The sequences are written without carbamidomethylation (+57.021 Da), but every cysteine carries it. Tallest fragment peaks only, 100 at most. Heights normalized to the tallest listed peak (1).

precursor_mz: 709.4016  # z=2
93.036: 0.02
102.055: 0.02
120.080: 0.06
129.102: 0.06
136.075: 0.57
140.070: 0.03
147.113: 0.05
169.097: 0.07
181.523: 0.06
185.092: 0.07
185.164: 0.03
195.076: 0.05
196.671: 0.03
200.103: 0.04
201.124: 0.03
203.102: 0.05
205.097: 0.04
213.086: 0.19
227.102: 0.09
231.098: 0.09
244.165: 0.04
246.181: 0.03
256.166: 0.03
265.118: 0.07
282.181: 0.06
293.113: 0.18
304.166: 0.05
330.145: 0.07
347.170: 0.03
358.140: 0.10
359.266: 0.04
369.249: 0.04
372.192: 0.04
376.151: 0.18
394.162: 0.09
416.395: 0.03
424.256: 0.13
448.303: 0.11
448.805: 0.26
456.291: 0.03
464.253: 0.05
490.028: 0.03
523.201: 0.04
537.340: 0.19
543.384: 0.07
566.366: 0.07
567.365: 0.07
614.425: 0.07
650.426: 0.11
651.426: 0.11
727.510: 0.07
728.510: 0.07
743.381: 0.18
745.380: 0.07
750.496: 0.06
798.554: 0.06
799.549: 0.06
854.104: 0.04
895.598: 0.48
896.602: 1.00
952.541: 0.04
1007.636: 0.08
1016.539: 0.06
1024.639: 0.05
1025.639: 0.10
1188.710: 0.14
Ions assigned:
* 147.11 = y1 +K
* 246.18 = y2 +V
* 359.27 = y3 +I
* 543.38 = y5 +AL
* 614.43 = y6 +A
* 727.51 = y7 +L
* 798.55 = y8 +A
* 895.60 = y9 +P
* 448.30 = y9(2+)
* 1024.64 = y10 +E
* 231.10 = b2 +ET
* 394.16 = b3 +Y
* 523.20 = b4 +E
* 129.10 = y1-18
* 213.09 = b2-18
* 376.15 = b3-18
* 102.06 = a1
* 203.10 = a2
* 256.17 = int(ALA)
* 282.18 = int(PAL)
* 369.25 = int(LAAL)
* 424.26 = int(PALAA)
* 537.34 = int(PALAAL)
* 136.08 = Y immonium
Likeliest peptide: ETYEPALAALIVK
ID confidence: almost certain, 99%
Bonds covered: 10 of 12
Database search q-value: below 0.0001
Order not shown by the fragments: E1-T2, A9-L10

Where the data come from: The sample was prepared from Toxoplasma gondii ME49. Enzymatic digestion was performed using trypsin. Run on Orbitrap Eclipse.